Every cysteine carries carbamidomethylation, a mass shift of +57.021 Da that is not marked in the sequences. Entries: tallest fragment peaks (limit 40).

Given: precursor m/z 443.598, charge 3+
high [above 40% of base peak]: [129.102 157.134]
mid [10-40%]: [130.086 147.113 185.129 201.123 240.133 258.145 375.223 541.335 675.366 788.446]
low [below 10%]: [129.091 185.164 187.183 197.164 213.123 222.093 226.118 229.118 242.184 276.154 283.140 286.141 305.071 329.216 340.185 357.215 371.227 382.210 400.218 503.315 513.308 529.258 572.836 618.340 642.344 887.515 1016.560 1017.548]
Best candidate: ALKEVLGDKVEK
ID confidence: 99%
Modifications: none | Formula: C59H105N15O19 | Calculated monoisotopic mass: 1327.7711 Da | Share of listed intensity explained: 86% | Cleavages seen: 10 of 11 | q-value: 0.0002 | Order not fixed by the main ion series: A1-L2
Fragment assignments: y1 147.113 | y2 276.154 | y3 375.223 | y4 503.315 | y5 618.340 | y6 675.366 | y7 788.446 | y8 887.515 | y9 1016.560 | y10(2+) 572.836 | b2 185.129 | b5 541.335 | y1-H2O 129.102 | y1-NH3 130.086 | y2-H2O 258.145 | y3-H2O 357.215 | b4-NH3(2+) 213.123 | a2 157.134 | int EV-CO 201.123 | int EV 229.118 | int LK 242.184 | int LGD 286.141 | int LKE 371.227 | int GDKV 400.218

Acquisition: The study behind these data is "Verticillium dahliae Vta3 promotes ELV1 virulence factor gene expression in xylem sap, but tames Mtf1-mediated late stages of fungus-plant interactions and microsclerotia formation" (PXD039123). This sample is of Verticillium dahliae JR2 origin. Mycelium grown 5 days in potato dextrose medium; protein extraction, GFP-Trap agarose pull-down, chloroform-methanol extraction, trypsin digest with RapiGest, StageTip cleanup; nanoLC-MS/MS on Q Exactive HF (HCD), MaxQuant/Perseus label-free analysis. The sample: strain: JR2; material: mycelium; medium: potato dextrose medium; time: 5 days growth; extract: GFP-Trap pull-down eluate. Proteins were proteolysed with trypsin. Spectrometer: Q Exactive HF. The peak lists were processed by MaxQuant, which moves fragments of known charge to their 1+ m/z.